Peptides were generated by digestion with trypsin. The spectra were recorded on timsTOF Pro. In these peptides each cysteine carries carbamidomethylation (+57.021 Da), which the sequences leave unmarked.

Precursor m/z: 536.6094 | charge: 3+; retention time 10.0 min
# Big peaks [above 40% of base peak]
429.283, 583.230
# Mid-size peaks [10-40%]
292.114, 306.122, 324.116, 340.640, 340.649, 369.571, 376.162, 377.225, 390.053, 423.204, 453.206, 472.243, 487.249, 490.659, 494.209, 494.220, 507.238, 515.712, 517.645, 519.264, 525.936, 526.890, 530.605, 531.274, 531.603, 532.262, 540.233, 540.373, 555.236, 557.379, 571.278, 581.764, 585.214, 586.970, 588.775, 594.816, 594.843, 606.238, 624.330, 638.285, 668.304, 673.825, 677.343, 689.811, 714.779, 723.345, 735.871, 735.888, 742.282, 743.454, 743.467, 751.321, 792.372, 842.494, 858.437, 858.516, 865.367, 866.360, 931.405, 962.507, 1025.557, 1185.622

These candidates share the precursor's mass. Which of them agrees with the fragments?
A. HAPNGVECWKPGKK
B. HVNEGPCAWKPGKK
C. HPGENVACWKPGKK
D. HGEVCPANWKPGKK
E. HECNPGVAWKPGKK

HGEVCPANWKPGKK, option D. The counts of b and y ions that match are 6 for A, 5 for B, 5 for C, 12 for D and 5 for E.

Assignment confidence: 99%
Marked peaks:
429.283,y4+
557.379,y5+ +K
743.454,y6+ +W
1185.622,y10+
735.888,y13++ +GEV
423.204,b4+
583.230,b5+ +C
292.114,b5++
340.640,b6++ +P
751.321,b7+ +A
376.162,b7++
865.367,b8+ +N
306.122,b3-H2O+
581.764,b10-NH3++
555.236,a5+
530.605,precursor-H2O+++